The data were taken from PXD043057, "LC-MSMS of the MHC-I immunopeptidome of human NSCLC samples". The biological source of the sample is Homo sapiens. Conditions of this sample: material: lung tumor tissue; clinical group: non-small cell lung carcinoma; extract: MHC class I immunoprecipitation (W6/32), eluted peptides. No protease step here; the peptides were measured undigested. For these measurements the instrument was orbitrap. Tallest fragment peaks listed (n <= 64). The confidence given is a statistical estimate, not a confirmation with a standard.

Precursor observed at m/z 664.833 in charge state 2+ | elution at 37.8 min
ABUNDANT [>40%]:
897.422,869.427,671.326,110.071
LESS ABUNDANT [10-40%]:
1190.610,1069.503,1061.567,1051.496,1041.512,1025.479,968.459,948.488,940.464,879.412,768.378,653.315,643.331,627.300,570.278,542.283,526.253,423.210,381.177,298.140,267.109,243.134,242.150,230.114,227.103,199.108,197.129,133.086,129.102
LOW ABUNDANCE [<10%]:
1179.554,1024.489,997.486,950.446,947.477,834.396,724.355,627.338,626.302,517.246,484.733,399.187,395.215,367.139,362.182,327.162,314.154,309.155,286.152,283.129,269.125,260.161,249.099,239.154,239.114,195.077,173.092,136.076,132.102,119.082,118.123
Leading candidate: REHFTPEATQL
Chance of being right: 99%
Modifications: none; Molecular formula: C58H89N17O19; Calculated monoisotopic mass: 1327.6521 Da; Intensity explained: 76%; Bond coverage: 9 of 10; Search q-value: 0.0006; Protein: Protein mono-ADP-ribosyltransferase PARP4 (PARP4, Q9UKK3); Protein positions: 230-240; Taxon: Homo sapiens; Stretches of unproven order: R1-E2
Fragment ions:
imm H	110.071
y1	132.102
internal AT	173.092
internal TP	199.108
internal PE	227.103
internal TQ	230.114
internal EH-28	239.114
y2-18	242.150
y2-17	243.134
internal EH-18	249.099
y2	260.161
internal EH	267.109
b2-17	269.125
b2	286.152
internal PEA	298.140
b5-18^2	327.162
a3	395.215
internal TPEA	399.187
b3	423.210
b8^2	484.733
b9-18^2	526.253
a4	542.283
b4	570.278
a5	643.331
b5-18	653.315
b5	671.326
b6	768.378
a7	869.427
b7-18	879.412
b7	897.422
a8	940.464
b8-18	950.446
b8	968.459
a9	1041.512
b9-18	1051.496
b9	1069.503
b10-18	1179.554